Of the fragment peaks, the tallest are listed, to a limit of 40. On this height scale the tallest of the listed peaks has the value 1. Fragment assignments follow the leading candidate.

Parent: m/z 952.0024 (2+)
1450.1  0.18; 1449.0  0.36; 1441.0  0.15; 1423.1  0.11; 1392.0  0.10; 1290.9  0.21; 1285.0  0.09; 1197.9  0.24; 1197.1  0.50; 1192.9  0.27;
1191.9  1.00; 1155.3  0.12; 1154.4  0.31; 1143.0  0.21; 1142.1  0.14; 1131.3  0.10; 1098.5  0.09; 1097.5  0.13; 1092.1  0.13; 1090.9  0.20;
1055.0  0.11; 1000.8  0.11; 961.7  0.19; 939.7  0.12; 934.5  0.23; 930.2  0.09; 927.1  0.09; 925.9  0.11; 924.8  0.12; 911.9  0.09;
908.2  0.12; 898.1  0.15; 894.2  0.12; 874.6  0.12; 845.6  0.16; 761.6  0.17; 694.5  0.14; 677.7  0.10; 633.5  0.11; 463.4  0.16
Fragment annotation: 463.4 y4; 633.5 y6 +AV; 761.6 y7 +Q; 874.6 y8 +I; 961.7 y9 +S; 1090.9 y10 +E; 1191.9 y11 +T; 1290.9 y12 +V; 1392.0 y13 +T; 1449.0 y14 +G; 845.6 y16++ +QI; 1143.0 b11; 1441.0 b14 +QAV; 694.5 b7-H2O; 1423.1 b14-H2O; 1192.9 y11 13C; 1450.1 y14 13C
Peptide call: VNQIGTVTESIQAVNMAK 0.99
Modifications: none; Chemical formula: C80H139N23O28S; Mass error: +1.1 ppm; Matched intensity: 53%; Bond coverage: 11 of 17; Measured neutral mass: 1901.990 Da

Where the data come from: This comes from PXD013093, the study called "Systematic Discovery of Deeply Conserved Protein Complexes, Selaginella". Taxonomy: Selaginella moellendorffii. Recorded for this sample: run type: fraction series; material: green tissue; extract: native protein extract, size exclusion chromatography; fraction: SEC fraction 26. Protease used: trypsin. For these measurements the instrument was Orbitrap Fusion Lumos. Fragment masses are of low resolution, good to about 0.5 m/z.